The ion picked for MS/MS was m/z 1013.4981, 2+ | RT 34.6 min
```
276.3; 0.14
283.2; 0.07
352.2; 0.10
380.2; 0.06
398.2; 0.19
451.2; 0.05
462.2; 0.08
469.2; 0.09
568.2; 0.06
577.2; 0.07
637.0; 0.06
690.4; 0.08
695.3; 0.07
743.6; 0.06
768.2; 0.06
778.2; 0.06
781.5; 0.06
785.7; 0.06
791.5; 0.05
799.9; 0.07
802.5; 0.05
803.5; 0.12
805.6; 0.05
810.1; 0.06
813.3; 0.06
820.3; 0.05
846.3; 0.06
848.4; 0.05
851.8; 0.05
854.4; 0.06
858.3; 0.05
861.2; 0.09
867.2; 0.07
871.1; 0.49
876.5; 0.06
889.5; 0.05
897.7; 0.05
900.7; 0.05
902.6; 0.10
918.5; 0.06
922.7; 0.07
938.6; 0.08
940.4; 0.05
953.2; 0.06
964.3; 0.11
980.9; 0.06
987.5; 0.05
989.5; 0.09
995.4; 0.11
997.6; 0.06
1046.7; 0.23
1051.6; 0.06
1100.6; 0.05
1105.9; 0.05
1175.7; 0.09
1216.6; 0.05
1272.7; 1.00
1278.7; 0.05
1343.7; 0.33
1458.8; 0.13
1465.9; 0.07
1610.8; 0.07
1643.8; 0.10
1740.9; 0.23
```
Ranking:
1. VWPGGADAPEGSVLIDADTR (prob. 0.99)
PTMs: none
Elemental formula: C88H136N24O31
Intensity explained: 56%
Bond coverage: 15 of 19
Fragment matches:
ion	m/z
y2	276.3
y4	462.2
y5	577.2
y6	690.4
y7	803.5
y8	902.6
y9	989.5
y10	1046.7
y11	1175.7
y12	1272.7
y12^2	637.0
y13	1343.7
y14	1458.8
y17	1643.8
y18	1740.9
y18^2	871.1
y19^2	964.3
b6	568.2
a5	469.2

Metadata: The sample: run type: fraction series; organism: Candidatus Nanohaloarchaeum antarcticus with Halorubrum lacusprofundi (enrichment co-culture); material: cells (whole cell protein extract); extract: SDS-PAGE gel slice, in-gel trypsin digest; fraction: gel slice 95-175 kDa. Digestion was done with trypsin. For these measurements the instrument was Orbitrap Fusion Lumos. Fragment tolerance: 0.5 m/z.